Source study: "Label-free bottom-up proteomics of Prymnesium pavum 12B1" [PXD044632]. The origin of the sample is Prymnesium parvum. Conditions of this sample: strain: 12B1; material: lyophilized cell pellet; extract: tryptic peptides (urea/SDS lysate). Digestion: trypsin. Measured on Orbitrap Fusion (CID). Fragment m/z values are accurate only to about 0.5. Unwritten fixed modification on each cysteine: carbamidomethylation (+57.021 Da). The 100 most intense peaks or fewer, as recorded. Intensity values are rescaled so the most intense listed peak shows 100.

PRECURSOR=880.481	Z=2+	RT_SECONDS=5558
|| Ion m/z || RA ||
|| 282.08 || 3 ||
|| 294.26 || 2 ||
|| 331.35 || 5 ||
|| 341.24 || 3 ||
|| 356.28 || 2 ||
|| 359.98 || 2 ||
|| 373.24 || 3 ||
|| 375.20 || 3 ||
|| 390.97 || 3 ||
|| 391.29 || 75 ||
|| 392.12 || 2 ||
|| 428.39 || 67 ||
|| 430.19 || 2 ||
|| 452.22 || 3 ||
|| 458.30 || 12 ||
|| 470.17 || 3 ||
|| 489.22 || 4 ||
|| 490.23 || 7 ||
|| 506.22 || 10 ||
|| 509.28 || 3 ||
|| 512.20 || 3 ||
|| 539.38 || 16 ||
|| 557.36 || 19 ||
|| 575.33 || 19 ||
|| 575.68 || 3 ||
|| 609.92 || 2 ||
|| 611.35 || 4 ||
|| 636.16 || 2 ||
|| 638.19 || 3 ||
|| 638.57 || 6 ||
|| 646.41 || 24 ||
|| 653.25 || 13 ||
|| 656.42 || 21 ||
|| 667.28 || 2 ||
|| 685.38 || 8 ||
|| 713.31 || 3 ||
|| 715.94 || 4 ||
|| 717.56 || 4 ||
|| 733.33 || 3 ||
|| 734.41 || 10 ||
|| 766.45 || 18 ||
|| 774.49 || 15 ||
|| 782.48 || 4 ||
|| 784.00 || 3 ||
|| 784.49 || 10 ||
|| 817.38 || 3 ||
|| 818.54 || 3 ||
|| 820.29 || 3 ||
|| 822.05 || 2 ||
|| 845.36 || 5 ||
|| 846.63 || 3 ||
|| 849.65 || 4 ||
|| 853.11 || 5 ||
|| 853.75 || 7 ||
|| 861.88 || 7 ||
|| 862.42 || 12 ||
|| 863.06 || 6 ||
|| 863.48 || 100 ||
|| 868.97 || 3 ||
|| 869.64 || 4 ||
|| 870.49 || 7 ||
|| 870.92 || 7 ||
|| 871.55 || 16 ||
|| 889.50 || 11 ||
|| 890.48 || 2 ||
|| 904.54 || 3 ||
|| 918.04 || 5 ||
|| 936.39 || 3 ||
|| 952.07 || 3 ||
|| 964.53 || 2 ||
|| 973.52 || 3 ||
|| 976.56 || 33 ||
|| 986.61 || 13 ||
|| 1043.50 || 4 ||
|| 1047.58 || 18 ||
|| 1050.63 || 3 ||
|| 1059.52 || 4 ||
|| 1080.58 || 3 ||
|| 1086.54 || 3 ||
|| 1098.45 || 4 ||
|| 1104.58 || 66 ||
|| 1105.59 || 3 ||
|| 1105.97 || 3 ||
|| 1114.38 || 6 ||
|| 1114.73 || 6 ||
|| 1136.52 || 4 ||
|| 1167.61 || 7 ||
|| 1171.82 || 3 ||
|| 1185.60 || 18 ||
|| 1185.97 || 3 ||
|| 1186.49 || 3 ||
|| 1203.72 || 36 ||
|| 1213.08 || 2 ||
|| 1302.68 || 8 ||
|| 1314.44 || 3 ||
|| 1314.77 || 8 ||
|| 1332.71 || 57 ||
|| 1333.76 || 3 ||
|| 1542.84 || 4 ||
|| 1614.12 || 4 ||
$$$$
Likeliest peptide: VSSLAVVGASDGAAFPLAK
Match confidence: 0.99
Close rivals: -
PTMs: none | Share of listed intensity explained: 54% | Bonds covered: 13 of 18 | Taxon: Prymnesium parvum | Residues the ladder does not order: V1-A5, A18-K19
Identified fragments: 428.39 (y4), 1104.58 (y12), 1332.71 (b15), 1203.72 (y13), 976.56 (y10), 646.41 (y6), 656.42 (b7), 575.33 (y5), 557.36 (b6), 1185.60 (b14), 766.45 (b9-H2O), 1047.58 (y11), 539.38 (b6-H2O), 774.49 (y8), 986.61 (b11), 458.30 (b5), 889.50 (y9), 784.49 (b9), 685.38 (a8), 1314.77 (b15-H2O), 1302.68 (y14), 1167.61 (b14-H2O), 1114.73 (b13), 638.57 (b7-H2O), 331.35 (y3), 717.56 (y7), 1043.50 (b12), 1542.84 (b17), 1333.76 (b15 M+1), 1105.59 (y12 M+1), 890.48 (y9 M+1)